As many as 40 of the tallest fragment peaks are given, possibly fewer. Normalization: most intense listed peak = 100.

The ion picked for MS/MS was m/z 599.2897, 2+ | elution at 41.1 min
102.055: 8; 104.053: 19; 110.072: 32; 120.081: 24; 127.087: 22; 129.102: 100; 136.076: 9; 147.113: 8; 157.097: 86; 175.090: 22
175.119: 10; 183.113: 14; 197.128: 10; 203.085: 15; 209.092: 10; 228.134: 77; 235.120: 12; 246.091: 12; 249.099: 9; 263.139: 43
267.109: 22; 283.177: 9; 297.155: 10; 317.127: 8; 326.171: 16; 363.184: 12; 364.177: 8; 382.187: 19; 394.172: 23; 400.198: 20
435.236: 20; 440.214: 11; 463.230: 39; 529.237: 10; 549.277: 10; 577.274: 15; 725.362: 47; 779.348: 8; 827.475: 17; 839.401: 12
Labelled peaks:
102.055: immonium E
104.053: immonium M
110.072: immonium H
120.081: immonium F
129.102: a2
157.097: b2
175.090: internal AM-CO
197.128: internal PV
203.085: internal AM
228.134: b3
235.120: internal HP
246.091: internal MN
249.099: internal EH-H2O
263.139: y2
267.109: internal EH
317.127: internal AMN
326.171: internal PVE
363.184: y6++
382.187: y3-H2O
400.198: y3
440.214: internal NPVE
463.230: internal PVEH
529.237: y4
725.362: y6
839.401: y7
Ranking:
1. GVAMNPVEHPF, probability 99%
Molecular formula: C54H80N14O15S
Monoisotopic mass: 1196.5648 Da
Cleavages seen: 7 of 10
Protein: Large ribosomal subunit protein uL2 (RPL8, P62917)
Protein's organism: Homo sapiens
Residues the ladder does not order: G1-V2, P6-V7, P10-F11

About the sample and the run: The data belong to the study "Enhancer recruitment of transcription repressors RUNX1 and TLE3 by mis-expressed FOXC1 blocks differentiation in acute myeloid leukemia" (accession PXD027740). Origin (species): Homo sapiens. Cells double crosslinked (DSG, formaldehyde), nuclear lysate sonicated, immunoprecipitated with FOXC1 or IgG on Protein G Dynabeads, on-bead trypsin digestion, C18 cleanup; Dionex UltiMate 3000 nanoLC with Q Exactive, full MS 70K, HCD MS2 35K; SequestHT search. Sample conditions: strain: Fujioka; material: cultured cells, crosslinked nuclear lysate; clinical group: acute myeloid leukemia; treatment: FOXC1 antibody pull-down; extract: RIME immunoprecipitate. Digestion was done with trypsin. Run on Q Exactive, fragmented with HCD.